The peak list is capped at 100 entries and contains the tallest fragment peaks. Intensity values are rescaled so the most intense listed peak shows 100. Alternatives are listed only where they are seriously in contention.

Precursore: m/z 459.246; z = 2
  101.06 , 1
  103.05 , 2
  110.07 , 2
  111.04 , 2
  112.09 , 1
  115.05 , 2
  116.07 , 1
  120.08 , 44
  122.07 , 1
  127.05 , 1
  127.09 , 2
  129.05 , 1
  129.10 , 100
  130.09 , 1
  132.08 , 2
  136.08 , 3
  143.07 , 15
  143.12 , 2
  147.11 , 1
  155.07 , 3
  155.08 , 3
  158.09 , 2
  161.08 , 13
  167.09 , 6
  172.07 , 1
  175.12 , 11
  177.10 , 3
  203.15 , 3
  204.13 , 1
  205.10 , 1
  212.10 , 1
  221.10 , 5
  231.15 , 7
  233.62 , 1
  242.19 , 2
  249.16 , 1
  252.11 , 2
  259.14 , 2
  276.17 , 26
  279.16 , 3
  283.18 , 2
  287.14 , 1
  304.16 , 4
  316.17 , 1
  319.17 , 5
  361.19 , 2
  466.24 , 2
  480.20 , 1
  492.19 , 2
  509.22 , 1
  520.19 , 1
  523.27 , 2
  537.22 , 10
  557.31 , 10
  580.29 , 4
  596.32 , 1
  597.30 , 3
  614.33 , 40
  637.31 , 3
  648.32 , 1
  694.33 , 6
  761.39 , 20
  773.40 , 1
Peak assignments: a1 129.10, imm. F 120.08, b6 614.33, a2 276.17, y7 761.39, y1 175.12, y5 557.31, b2 304.16, y6-NH3 597.30, internal GP 155.08, internal FG-CO 177.10, y5^2 279.16, y1-NH3 158.09, internal GP-CO 127.09, b3 361.19, b6-H2O 596.32, internal FG 205.10, imm. R-NH3 112.09, y2-NH3 287.14, internal GPG 212.10
Peptide call: (+57.02)-VFGPGVER (fairly confident)
Mods: carbamidomethylation on the N-terminus
Calculated monoisotopic mass: 916.4767 Da
Intensity explained: 69%
Cleavages seen: 5 of 7
Source protein: Filamin-B (FLNB, O75369)

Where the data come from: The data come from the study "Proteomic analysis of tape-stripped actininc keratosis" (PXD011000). Taxon: Homo sapiens. Tape-stripped stratum corneum; RapiGest extraction with sonication and heating, TCEP reduction, iodoacetamide alkylation, trypsin digestion, Oasis HLB desalting; label-free LC-MS/MS on Q Exactive. Sample conditions: material: skin stratum corneum (tape strip); clinical group: normal skin. Digestion protease: trypsin. MS/MS on Q Exactive, fragmentation by HCD.